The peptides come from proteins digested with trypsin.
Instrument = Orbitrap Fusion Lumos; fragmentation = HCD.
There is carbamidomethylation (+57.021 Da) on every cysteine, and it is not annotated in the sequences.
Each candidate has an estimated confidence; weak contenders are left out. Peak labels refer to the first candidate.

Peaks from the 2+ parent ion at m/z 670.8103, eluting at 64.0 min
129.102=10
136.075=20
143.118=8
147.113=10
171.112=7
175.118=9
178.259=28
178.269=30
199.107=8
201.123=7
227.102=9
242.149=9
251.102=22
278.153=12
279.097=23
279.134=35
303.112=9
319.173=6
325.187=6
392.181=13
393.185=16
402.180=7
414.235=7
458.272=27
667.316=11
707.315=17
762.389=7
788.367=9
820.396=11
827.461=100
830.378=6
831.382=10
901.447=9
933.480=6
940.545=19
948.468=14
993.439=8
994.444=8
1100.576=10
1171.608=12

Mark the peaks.
y1 +R = 175.118 | y3 +GS = 319.173 | y6 +CLD = 707.315 | y7 +L = 820.396 | y8 +L = 933.480 | b2 +DY = 279.097 | a2 = 251.102 | imm(Y) = 136.075

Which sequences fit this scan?
1. DYELLCLDGSR - 99%